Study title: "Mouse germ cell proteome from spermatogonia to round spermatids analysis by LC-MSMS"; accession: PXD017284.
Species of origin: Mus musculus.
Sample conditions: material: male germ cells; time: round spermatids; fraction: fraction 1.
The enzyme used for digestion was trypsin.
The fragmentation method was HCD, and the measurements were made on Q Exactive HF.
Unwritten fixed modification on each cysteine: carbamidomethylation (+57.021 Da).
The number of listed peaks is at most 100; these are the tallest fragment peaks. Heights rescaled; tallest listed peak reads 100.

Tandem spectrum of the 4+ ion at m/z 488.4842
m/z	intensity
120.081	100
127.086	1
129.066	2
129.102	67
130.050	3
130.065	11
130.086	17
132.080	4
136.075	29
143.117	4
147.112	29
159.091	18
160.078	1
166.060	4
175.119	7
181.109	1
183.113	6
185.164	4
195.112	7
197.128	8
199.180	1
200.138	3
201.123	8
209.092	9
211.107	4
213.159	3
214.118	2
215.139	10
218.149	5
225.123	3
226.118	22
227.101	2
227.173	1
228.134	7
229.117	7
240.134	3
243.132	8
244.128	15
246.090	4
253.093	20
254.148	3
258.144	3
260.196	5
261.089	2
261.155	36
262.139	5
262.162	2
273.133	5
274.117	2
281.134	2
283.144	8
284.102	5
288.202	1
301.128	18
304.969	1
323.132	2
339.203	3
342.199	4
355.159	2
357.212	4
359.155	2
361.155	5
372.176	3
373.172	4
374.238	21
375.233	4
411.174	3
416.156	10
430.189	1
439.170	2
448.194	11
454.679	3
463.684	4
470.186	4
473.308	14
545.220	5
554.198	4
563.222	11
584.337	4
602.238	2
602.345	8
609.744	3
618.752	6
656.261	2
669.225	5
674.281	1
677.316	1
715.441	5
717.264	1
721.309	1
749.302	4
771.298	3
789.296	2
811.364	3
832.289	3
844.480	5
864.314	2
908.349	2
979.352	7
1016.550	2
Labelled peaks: [(120.08, "immonium F"), (129.10, "y1-H2O"), (130.09, "y1-NH3"), (136.08, "immonium Y"), (147.11, "y1"), (159.09, "immonium W"), (185.16, "internal VL-CO"), (200.14, "internal LN-CO"), (201.12, "internal EV-CO"), (211.11, "internal EV-H2O"), (213.16, "internal VL"), (215.14, "internal EI-CO"), (225.12, "internal EI-H2O"), (228.13, "internal LN"), (229.12, "internal EV"), (240.13, "internal KE-H2O"), (243.13, "internal EI"), (244.13, "y2-NH3"), (253.09, "internal HD"), (258.14, "internal KE"), (261.16, "y2"), (273.13, "internal YH-CO"), (283.14, "a2"), (301.13, "internal YH"), (342.20, "internal IEV"), (355.16, "internal DKE-H2O"), (357.21, "y3-NH3"), (359.16, "internal N(deam)DK"), (372.18, "internal EIE"), (373.17, "internal DKE"), (374.24, "y3"), (416.16, "internal YHD"), (430.19, "b3-H2O"), (439.17, "internal HDW"), (448.19, "b3"), (473.31, "y4"), (545.22, "b4-H2O"), (554.20, "internal HDWN(deam)"), (563.22, "b4"), (584.34, "y5-H2O"), (602.24, "internal YHDW"), (602.35, "y5"), (609.74, "b9-H2O^2+"), (618.75, "b9^2+"), (715.44, "y6"), (721.31, "a5"), (749.30, "b5"), (844.48, "y7"), (979.35, "b7")]
Best hit: FYHDWN(deam)DKEIEVLNK
Confidence: fairly confident
Alternative assignments: none in contention
PTMs: deamidation on N6
Monoisotopic mass: 1949.9159 Da
Mass error: -4.2 ppm
Explained intensity: 75%
Backbone bonds with an ion: 11 of 14
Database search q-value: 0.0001
Species: Mus musculus
Residues the ladder does not order: F1-H3, N6-D7